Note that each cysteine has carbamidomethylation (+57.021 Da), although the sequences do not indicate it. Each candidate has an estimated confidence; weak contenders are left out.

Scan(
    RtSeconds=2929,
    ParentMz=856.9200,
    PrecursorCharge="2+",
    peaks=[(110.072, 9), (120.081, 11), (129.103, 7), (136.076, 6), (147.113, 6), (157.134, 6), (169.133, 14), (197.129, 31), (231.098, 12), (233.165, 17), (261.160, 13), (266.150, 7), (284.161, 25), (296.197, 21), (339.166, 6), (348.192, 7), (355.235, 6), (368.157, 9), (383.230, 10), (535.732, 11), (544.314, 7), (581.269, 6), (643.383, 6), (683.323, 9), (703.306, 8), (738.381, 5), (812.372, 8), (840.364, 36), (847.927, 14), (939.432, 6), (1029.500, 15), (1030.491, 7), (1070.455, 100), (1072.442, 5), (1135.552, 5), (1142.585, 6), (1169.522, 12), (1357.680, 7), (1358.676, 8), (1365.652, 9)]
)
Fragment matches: 110.072 is immonium H, 120.081 is immonium F, 136.076 is immonium Y, 169.133 is int. PV-CO, 197.129 is int. PV, 231.098 is y2, 233.165 is a2, 261.160 is b2, 266.150 is int. SPV-H2O, 284.161 is int. SPV, 296.197 is int. PVV, 348.192 is b3, 368.157 is y3, 383.230 is int. SPVV, 535.732 is y9²⁺, 544.314 is b5, 581.269 is y5, 643.383 is b6, 683.323 is y12²⁺, 703.306 is int. PNYDNV, 1070.455 is y9, 1169.522 is y10, 1365.652 is y12
Proposed sequence: FLSPVVPNYDNVHPN[+0.9840] (0.99)
Modifications: deamidation on N15
Formula: C79H113N19O24
Theoretical neutral mass: 1711.8206 Da
Bond coverage: 7 of 14
From protein: Eukaryotic translation initiation factor 3 subunit L (EIF3L, Q9Y262)
Protein positions: 420-434
Taxon: Homo sapiens
Stretches of unproven order: F1-L2, P4-V5, P7-D10, N11-V12, P14-N15

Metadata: This one is from Homo sapiens. Spectra were acquired by HCD fragmentation.